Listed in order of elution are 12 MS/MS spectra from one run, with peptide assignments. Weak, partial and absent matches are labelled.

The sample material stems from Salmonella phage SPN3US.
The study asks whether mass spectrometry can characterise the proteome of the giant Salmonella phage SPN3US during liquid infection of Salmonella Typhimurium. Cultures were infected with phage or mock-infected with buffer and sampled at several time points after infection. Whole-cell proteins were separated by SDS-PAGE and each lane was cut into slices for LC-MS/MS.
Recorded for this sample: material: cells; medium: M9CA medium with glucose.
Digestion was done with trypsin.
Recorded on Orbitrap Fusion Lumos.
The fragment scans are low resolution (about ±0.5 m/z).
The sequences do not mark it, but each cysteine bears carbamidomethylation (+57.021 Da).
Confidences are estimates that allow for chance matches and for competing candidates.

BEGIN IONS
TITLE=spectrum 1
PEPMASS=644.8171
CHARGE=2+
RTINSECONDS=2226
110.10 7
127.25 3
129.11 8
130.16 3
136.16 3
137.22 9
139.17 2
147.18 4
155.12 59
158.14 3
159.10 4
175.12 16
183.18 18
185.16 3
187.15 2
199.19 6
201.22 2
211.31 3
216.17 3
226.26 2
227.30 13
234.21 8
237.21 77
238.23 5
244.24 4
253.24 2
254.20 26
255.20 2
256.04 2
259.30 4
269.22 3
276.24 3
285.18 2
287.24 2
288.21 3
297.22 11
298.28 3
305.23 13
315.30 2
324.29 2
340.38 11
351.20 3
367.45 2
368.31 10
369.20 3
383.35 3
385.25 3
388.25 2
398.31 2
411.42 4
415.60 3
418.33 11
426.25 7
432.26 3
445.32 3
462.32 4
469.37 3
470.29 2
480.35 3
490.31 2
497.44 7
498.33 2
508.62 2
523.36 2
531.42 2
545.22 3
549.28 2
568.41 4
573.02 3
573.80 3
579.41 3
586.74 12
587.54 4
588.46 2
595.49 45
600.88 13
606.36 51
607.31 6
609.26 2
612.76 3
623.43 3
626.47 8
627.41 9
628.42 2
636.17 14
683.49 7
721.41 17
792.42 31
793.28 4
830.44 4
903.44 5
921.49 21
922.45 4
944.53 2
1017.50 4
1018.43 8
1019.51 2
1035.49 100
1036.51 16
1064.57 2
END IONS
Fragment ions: [(175.12, "y(1) +R"), (276.24, "y(2) +T"), (462.32, "y(3) +W"), (549.28, "y(4) +S"), (606.36, "y(5) +G"), (721.41, "y(6) +D"), (792.42, "y(7) +A"), (921.49, "y(8) +E"), (1035.49, "y(9) +N"), (254.20, "b(2) +[Delta:H(2)C(2)]-VK"), (368.31, "b(3) +N"), (497.44, "b(4) +E"), (568.41, "b(5) +A"), (683.49, "b(6) +D"), (158.14, "y(1)-NH3"), (903.44, "y(8)-H2O"), (1017.50, "y(9)-H2O"), (1018.43, "y(9)-NH3"), (237.21, "b(2)-NH3"), (351.20, "b(3)-NH3"), (480.35, "b(4)-NH3"), (226.26, "a(2)"), (340.38, "a(3)"), (469.37, "a(4)"), (636.17, "precursor-H2O^2+"), (159.10, "W immonium"), (369.20, "b(3) isotope"), (498.33, "b(4) isotope"), (607.31, "y(5) isotope"), (793.28, "y(7) isotope"), (922.45, "y(8) isotope"), (1019.51, "y(9)-NH3 isotope"), (1036.51, "y(9) isotope")]
Putative IDs:
#1 [Delta:H(2)C(2)]-VKNEADGSWTR | 0.55

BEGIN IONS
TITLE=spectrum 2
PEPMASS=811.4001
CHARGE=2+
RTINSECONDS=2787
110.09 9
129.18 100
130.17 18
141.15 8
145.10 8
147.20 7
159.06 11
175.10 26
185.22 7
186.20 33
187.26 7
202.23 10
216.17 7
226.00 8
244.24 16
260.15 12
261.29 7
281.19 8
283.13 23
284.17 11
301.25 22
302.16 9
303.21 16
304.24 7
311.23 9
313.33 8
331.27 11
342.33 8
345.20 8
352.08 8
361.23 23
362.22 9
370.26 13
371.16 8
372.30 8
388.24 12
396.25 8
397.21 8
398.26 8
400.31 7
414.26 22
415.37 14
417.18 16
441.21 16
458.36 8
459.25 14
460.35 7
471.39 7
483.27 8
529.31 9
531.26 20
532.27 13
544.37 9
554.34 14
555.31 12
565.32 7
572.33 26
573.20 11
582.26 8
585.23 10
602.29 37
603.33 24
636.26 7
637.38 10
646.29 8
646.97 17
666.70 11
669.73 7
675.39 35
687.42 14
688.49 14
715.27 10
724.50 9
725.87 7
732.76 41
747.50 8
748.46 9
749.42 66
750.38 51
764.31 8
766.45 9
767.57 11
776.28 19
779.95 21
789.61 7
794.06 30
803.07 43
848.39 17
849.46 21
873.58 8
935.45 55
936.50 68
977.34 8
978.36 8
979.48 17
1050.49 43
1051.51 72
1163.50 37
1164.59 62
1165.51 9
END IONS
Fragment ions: [(175.10, "y(1) +R"), (303.21, "y(2) +Q"), (417.18, "y(3) +N"), (531.26, "y(4) +N"), (602.29, "y(5) +A"), (749.42, "y(6) +F"), (848.39, "y(7) +V"), (935.45, "y(8) +S"), (1050.49, "y(9) +D"), (1163.50, "y(10) +L"), (582.26, "y(10)^2+"), (646.29, "y(11)^2+ +K"), (732.76, "y(13)^2+ +N[Deamidated]G"), (159.06, "b(2) +AS"), (331.27, "b(4) +N[Deamidated]G"), (459.25, "b(5) +K"), (572.33, "b(6) +L"), (687.42, "b(7) +D"), (873.58, "b(9) +SV"), (400.31, "y(3)-NH3"), (585.23, "y(5)-NH3"), (141.15, "b(2)-H2O"), (441.21, "b(5)-H2O"), (554.34, "b(6)-H2O"), (544.37, "a(6)"), (573.20, "b(6) isotope")]
Putative IDs:
#1 ASN[Deamidated]GKLDSVFANNQR | 0.80

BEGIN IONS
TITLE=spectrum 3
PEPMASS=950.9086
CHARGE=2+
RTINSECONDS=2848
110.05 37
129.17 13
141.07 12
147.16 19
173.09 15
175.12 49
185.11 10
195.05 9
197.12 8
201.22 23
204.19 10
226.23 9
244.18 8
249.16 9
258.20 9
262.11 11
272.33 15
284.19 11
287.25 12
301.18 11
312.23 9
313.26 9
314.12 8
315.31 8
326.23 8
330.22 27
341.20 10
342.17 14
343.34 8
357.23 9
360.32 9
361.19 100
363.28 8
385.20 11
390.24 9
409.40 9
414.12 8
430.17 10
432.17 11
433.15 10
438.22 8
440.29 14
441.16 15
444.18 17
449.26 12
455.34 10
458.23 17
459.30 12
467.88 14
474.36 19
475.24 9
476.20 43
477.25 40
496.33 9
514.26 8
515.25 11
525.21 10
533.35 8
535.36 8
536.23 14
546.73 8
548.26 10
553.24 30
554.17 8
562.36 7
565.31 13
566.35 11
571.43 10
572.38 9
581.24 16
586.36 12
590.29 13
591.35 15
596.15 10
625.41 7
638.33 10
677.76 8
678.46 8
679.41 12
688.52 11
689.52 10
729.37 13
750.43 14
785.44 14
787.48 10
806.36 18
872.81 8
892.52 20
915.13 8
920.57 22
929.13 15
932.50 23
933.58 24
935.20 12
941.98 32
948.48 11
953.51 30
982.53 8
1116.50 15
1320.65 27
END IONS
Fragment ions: [(175.12, "y(1) +R"), (361.19, "y(3) +GE"), (476.20, "y(4) +N[Deamidated]"), (591.35, "y(5) +D"), (678.46, "y(6) +S"), (806.36, "y(7) +Q"), (953.51, "y(8) +F"), (1116.50, "y(9) +Y"), (1320.65, "y(11) +GF"), (729.37, "y(12)^2+ +H"), (201.22, "b(2) +IS"), (315.31, "b(3) +N"), (444.18, "b(4) +E"), (581.24, "b(5) +H"), (638.33, "b(6) +G"), (785.44, "b(7) +F"), (948.48, "b(8) +Y"), (458.23, "y(4)-H2O"), (173.09, "a(2)"), (287.25, "a(3)"), (553.24, "a(5)"), (941.98, "precursor-H2O^2+"), (110.05, "H immonium")]
Putative IDs:
#1 ISNEHGFYFQSDN[Deamidated]GER | 0.99
Share of listed intensity explained: 38%

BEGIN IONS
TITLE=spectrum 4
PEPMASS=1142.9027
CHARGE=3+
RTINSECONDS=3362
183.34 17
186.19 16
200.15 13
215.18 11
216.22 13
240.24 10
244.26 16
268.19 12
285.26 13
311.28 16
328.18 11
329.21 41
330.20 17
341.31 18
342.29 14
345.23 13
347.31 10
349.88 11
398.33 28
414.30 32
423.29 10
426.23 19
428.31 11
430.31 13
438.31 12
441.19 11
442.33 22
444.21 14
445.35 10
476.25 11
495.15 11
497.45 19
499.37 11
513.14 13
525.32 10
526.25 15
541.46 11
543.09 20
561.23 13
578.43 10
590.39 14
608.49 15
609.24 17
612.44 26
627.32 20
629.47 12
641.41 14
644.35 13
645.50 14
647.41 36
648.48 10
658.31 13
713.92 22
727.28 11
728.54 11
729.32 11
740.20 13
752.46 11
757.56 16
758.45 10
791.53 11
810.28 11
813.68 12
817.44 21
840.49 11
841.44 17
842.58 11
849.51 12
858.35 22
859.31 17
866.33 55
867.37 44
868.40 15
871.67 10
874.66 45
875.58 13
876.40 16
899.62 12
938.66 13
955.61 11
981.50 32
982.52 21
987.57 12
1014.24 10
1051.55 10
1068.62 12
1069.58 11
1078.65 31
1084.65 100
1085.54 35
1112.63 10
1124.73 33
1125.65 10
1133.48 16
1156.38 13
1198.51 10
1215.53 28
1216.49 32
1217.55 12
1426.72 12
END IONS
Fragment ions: no ion series assigned
Putative IDs: not identified

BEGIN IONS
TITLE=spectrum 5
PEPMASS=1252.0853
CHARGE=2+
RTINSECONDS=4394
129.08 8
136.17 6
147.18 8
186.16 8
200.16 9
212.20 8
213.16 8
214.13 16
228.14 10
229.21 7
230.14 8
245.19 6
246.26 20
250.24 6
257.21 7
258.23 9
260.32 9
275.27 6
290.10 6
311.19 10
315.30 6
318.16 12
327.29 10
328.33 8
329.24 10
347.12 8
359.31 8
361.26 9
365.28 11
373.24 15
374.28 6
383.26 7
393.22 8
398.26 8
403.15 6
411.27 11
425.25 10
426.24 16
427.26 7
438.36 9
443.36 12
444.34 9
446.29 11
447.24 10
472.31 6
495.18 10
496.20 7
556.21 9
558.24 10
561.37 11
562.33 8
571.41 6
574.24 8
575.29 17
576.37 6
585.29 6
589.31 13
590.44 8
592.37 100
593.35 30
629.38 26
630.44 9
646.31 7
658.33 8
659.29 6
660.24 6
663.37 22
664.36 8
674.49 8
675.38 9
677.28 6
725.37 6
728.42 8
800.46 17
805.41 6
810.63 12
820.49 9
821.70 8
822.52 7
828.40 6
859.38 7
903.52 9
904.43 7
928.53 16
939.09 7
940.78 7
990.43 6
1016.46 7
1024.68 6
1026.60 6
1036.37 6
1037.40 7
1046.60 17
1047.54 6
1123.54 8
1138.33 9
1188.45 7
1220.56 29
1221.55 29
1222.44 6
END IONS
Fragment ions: [(147.18, "y(1) +K"), (275.27, "y(2) +Q"), (438.36, "y(3) +Y"), (495.18, "y(4) +G"), (592.37, "y(5) +P"), (663.37, "y(6) +A"), (810.63, "y(7) +F"), (1026.60, "y(9) +SE"), (1123.54, "y(10) +P"), (1220.56, "y(11) +P"), (725.37, "y(13)^2+ +DN"), (230.14, "b(2) +QT"), (329.24, "b(3) +V"), (443.36, "b(4) +N"), (129.08, "y(1)-H2O"), (257.21, "y(2)-H2O"), (258.23, "y(2)-NH3"), (575.29, "y(5)-NH3"), (646.31, "y(6)-NH3"), (212.20, "b(2)-H2O"), (213.16, "b(2)-NH3"), (311.19, "b(3)-H2O"), (425.25, "b(4)-H2O"), (426.24, "b(4)-NH3"), (589.31, "b(5)-NH3"), (675.38, "b(6)-H2O"), (136.17, "Y immonium"), (576.37, "y(5)-NH3 isotope"), (593.35, "y(5) isotope"), (664.36, "y(6) isotope")]
Putative IDs:
#1 QTVNYSFNVDNPPSEFAPGYQK with an M+1 precursor | 0.95
Share of listed intensity explained: 40%

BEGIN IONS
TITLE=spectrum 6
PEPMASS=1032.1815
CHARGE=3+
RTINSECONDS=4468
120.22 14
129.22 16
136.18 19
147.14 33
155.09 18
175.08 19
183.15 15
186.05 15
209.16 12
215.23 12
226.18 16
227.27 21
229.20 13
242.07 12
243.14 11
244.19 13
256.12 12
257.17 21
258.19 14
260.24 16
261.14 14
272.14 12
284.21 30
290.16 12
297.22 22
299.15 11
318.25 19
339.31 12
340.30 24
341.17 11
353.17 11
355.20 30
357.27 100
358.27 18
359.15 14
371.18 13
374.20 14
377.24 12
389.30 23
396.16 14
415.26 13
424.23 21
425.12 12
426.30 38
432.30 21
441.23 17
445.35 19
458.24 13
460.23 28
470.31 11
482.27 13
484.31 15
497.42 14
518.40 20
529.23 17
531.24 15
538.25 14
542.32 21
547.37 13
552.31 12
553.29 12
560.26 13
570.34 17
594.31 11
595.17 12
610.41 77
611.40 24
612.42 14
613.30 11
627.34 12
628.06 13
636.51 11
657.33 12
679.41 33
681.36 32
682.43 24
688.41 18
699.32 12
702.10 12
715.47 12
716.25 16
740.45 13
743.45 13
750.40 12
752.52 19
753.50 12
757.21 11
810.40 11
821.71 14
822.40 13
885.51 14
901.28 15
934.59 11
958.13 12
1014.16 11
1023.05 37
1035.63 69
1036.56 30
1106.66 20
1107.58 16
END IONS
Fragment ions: [(147.14, "y(1) +K"), (260.24, "y(2) +L"), (357.27, "y(3) +P"), (610.41, "y(6) +PGV"), (681.36, "y(7) +A"), (752.52, "y(8) +A"), (1035.63, "y(10) +PW"), (1106.66, "y(11) +A"), (371.18, "b(4)"), (570.34, "b(6) +AQ"), (699.32, "b(7) +E"), (256.12, "b(3)-H2O"), (353.17, "b(4)-H2O"), (424.23, "b(5)-H2O"), (553.29, "b(6)-NH3"), (542.32, "a(6)"), (136.18, "Y immonium"), (358.27, "y(3) isotope"), (611.40, "y(6) isotope"), (1036.56, "y(10) isotope"), (1107.58, "y(11) isotope")]
Putative IDs:
#1 ESGPAQETSAANAGQISPGYAAPWAAPGVPLK with an M+1 precursor | 0.90
Share of listed intensity explained: 32%

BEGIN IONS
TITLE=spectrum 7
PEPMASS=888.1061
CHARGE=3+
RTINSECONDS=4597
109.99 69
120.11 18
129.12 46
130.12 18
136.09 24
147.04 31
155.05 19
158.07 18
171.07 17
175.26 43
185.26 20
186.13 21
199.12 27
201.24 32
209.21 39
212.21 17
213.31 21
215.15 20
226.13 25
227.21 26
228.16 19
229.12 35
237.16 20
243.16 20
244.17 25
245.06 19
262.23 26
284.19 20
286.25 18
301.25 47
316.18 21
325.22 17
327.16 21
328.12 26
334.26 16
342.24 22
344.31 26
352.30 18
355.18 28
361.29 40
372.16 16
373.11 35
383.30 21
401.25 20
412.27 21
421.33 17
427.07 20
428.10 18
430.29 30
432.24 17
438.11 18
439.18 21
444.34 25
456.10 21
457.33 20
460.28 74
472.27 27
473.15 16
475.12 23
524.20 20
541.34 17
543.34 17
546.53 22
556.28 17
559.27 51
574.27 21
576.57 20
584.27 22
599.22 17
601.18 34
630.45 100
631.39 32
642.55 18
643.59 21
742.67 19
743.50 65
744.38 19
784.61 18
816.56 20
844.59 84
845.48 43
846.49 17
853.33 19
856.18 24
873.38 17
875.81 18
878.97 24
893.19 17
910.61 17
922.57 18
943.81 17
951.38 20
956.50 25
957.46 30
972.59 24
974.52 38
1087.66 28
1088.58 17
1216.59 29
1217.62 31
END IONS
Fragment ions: [(175.26, "y(1) +R"), (262.23, "y(2) +S"), (361.29, "y(3) +V"), (460.28, "y(4) +V"), (559.27, "y(5) +V"), (630.45, "y(6) +A"), (743.50, "y(7) +I"), (844.59, "y(8) +T"), (972.59, "y(9) +Q"), (1087.66, "y(10) +D"), (1216.59, "y(11) +E"), (328.12, "b(4)"), (574.27, "b(6) +M[Oxidation]V"), (873.38, "b(9) +NQG"), (974.52, "b(10) +T"), (244.17, "y(2)-H2O"), (556.28, "b(6)-H2O"), (956.50, "b(10)-H2O"), (957.46, "b(10)-NH3"), (631.39, "y(6) isotope"), (744.38, "y(7) isotope"), (1088.58, "y(10) isotope")]
Putative IDs:
#1 AAGQM[Oxidation]VNQGTPMSGVEDQTIAVVVSR with an M+1 precursor | 0.99
Share of listed intensity explained: 32%

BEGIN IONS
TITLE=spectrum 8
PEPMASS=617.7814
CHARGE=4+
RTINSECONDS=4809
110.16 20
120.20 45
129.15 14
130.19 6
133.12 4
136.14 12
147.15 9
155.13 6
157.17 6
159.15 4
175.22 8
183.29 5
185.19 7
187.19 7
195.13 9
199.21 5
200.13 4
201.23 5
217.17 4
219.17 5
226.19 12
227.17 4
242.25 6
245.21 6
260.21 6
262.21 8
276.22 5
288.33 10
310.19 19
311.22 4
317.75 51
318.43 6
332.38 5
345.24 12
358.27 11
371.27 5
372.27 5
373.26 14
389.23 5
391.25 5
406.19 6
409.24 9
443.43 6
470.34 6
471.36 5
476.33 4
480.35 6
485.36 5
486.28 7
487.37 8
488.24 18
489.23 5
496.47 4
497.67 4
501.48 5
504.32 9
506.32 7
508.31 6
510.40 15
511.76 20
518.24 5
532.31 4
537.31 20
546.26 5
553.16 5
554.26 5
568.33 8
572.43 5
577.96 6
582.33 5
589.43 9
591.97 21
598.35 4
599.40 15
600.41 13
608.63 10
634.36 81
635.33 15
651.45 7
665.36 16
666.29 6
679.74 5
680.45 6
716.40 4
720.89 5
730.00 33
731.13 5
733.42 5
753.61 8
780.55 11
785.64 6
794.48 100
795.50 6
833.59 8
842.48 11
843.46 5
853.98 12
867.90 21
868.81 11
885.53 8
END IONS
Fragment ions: [(147.15, "y(1) +K"), (262.21, "y(2) +D"), (409.24, "y(3) +F"), (537.31, "y(5) +GA"), (634.36, "y(6) +P"), (317.75, "y(6)^2+"), (733.42, "y(7) +V"), (195.13, "b(2) +HG"), (310.19, "b(3) +D"), (508.31, "b(5) +PT"), (510.40, "b(9)^2+"), (591.97, "b(10)^2+ +Y"), (665.36, "b(11)^2+ +F"), (730.00, "b(12)^2+ +E"), (794.48, "b(13)^2+ +E"), (867.90, "b(14)^2+ +F"), (129.15, "y(1)-H2O"), (110.16, "H immonium"), (120.20, "F immonium"), (136.14, "Y immonium"), (635.33, "y(6) isotope")]
Putative IDs:
#1 HGDPTLTCHYFEEFVPGAFDK with an M+1 precursor | 0.99
Share of listed intensity explained: 49%

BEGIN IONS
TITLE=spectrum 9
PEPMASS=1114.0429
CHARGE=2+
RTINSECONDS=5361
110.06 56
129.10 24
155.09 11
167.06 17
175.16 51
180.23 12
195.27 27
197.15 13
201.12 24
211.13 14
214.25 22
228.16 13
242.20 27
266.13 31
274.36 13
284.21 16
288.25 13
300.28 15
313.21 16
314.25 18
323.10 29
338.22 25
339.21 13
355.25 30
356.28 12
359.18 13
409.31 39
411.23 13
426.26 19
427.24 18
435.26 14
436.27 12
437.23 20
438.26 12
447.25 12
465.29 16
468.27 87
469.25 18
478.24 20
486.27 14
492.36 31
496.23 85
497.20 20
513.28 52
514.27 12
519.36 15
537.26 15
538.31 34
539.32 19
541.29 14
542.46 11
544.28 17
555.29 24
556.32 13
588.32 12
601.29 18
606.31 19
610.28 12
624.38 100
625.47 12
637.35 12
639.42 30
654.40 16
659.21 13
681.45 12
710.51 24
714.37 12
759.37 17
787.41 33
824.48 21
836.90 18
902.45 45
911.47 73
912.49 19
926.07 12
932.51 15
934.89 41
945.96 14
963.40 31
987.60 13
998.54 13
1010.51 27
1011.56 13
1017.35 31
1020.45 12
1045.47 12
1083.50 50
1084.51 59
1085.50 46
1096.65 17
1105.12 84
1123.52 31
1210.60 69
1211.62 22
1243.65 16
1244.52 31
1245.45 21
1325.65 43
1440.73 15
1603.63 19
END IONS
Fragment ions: [(175.16, "y(1) +R"), (288.25, "y(2) +L"), (435.26, "y(3) +F"), (492.36, "y(4) +G"), (639.42, "y(5) +F"), (710.51, "y(6) +A"), (824.48, "y(7) +N"), (911.47, "y(8) +S"), (1010.51, "y(9) +V"), (1123.52, "y(10) +L"), (1210.60, "y(11) +S"), (1325.65, "y(12) +N[Deamidated]"), (1440.73, "y(13) +D"), (1603.63, "y(14) +Y"), (934.89, "y(16)^2+ +HQ"), (963.40, "y(17)^2+ +G"), (359.18, "b(4)"), (496.23, "b(5) +H"), (624.38, "b(6) +Q"), (787.41, "b(7) +Y"), (902.45, "b(8) +D"), (1017.35, "b(9) +N[Deamidated]"), (284.21, "b(3)-H2O"), (478.24, "b(5)-H2O"), (606.31, "b(6)-H2O"), (468.27, "a(5)"), (759.37, "a(7)"), (1105.12, "precursor-H2O^2+"), (110.06, "H immonium"), (497.20, "b(5) isotope"), (625.47, "b(6) isotope"), (912.49, "y(8) isotope"), (1011.56, "y(9) isotope"), (1211.62, "y(11) isotope")]
Putative IDs:
#1 STLGHQYDN[Deamidated]SLVSNAFGFLR | 0.98
Share of listed intensity explained: 49%

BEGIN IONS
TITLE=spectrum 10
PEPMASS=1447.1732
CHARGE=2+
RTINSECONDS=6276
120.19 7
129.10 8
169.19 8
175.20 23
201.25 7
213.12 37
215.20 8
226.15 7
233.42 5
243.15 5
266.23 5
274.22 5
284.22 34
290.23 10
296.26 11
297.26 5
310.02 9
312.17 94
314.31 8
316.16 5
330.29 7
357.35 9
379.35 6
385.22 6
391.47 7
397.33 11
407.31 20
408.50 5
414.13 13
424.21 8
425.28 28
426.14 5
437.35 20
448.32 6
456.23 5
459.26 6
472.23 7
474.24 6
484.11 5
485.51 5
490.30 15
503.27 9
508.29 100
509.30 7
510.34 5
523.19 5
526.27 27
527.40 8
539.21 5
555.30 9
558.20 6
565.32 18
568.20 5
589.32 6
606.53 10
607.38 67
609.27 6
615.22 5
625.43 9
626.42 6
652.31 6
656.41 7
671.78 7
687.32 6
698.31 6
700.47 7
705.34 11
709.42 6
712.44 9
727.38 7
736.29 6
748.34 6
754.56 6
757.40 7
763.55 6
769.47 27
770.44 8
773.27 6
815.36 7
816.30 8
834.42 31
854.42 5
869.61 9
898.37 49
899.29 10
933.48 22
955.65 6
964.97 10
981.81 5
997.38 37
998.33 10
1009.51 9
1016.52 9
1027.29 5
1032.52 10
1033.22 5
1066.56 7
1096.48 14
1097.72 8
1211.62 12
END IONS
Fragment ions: [(175.20, "y(1) +R"), (290.23, "y(2) +D"), (437.35, "y(3) +F"), (565.32, "y(4) +Q"), (712.44, "y(5) +M[Oxidation]"), (769.47, "y(6) +G"), (898.37, "y(7) +E"), (997.38, "y(8) +V"), (1096.48, "y(9) +V"), (1211.62, "y(10) +D"), (213.12, "b(2) +[Delta:H(2)C(2)]-EG"), (312.17, "b(3) +V"), (425.28, "b(4) +I"), (526.27, "b(5) +T"), (625.43, "b(6) +V"), (754.56, "b(7) +E"), (869.61, "b(8) +D"), (407.31, "b(4)-H2O"), (508.29, "b(5)-H2O"), (607.38, "b(6)-H2O"), (1009.51, "b(10)-H2O"), (1066.56, "b(11)-H2O"), (284.22, "a(3)"), (397.33, "a(4)"), (120.19, "F immonium"), (408.50, "b(4)-H2O isotope"), (426.14, "b(4) isotope"), (527.40, "b(5) isotope"), (770.44, "y(6) isotope"), (899.29, "y(7) isotope"), (998.33, "y(8) isotope")]
Putative IDs:
#1 [Delta:H(2)C(2)]-EGVITVEDGTGLQDELDVVEGM[Oxidation]QFDR | 0.90
Share of listed intensity explained: 58%

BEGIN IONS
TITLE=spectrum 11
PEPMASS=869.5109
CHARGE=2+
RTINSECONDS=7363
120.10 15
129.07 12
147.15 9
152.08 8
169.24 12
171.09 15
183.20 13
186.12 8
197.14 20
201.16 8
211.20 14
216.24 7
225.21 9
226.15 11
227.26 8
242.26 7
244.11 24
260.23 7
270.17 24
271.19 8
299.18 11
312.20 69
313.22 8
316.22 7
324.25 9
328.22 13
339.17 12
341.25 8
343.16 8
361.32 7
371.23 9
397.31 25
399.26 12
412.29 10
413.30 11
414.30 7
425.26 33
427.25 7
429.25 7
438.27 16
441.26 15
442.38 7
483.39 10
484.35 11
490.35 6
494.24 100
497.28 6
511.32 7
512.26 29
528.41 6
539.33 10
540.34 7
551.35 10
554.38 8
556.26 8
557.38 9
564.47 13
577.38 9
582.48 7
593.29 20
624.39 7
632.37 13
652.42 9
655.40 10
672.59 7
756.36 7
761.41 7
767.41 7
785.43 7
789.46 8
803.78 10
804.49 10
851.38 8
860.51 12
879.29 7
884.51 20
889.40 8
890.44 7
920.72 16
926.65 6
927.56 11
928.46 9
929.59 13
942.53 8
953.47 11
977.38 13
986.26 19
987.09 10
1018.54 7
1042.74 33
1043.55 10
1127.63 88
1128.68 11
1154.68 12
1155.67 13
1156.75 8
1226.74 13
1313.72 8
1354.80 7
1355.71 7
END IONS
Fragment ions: [(147.15, "y(1) +K"), (244.11, "y(2) +P"), (343.16, "y(3) +V"), (490.35, "y(4) +F"), (577.38, "y(5) +S"), (789.46, "y(7) +VL"), (1127.63, "y(10) +PQL"), (564.47, "y(10)^2+"), (1226.74, "y(11) +V"), (1313.72, "y(12) +S"), (197.14, "b(2) +[Delta:H(2)C(2)]-VA"), (312.20, "b(3) +D"), (425.26, "b(4) +L"), (512.26, "b(5) +S"), (129.07, "y(1)-H2O"), (226.15, "y(2)-H2O"), (884.51, "y(8)-H2O"), (494.24, "b(5)-H2O"), (593.29, "b(6)-H2O"), (169.24, "a(2)"), (397.31, "a(4)"), (484.35, "a(5)"), (860.51, "precursor-H2O^2+"), (120.10, "F immonium"), (1128.68, "y(10) isotope")]
Putative IDs:
#1 [Delta:H(2)C(2)]-VADLSVPQLVLSFVPK | 0.85
Share of listed intensity explained: 45%

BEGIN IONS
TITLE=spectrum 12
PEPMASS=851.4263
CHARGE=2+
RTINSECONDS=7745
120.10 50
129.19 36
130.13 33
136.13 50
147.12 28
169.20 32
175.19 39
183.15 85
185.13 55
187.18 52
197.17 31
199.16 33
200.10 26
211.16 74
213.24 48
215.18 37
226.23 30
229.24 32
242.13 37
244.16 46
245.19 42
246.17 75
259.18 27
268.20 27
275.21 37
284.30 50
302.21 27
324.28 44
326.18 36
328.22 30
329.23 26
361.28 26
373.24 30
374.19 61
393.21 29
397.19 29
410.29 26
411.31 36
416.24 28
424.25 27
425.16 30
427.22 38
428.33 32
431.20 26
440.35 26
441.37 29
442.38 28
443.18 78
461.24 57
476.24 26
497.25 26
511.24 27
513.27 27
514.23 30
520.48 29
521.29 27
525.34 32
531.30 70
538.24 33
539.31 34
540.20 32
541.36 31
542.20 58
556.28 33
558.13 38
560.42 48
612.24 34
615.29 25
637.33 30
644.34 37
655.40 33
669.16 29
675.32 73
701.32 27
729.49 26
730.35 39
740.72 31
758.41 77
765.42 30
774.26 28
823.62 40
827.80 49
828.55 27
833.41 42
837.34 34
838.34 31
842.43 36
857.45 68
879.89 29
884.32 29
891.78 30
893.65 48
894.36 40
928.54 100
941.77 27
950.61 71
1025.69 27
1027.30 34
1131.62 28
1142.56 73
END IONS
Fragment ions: [(175.19, "y(1) +R"), (246.17, "y(2) +A"), (361.28, "y(3) +D"), (531.30, "y(5) +GI"), (644.34, "y(6) +L"), (758.41, "y(7) +N"), (857.45, "y(8) +V"), (928.54, "y(9) +A"), (1142.56, "y(11) +DV"), (729.49, "y(14)^2+ +ESV"), (374.19, "b(3) +FN[Ammonia-loss]E"), (461.24, "b(4) +S"), (675.32, "b(6) +VD"), (774.26, "b(7) +V"), (513.27, "y(5)-H2O"), (443.18, "b(4)-H2O"), (542.20, "b(5)-H2O"), (514.23, "y(5)-NH3 or y(10)^2+"), (842.43, "precursor-H2O^2+")]
Putative IDs:
#1 FN[Ammonia-loss]ESVDVAVNLGIDAR | 0.75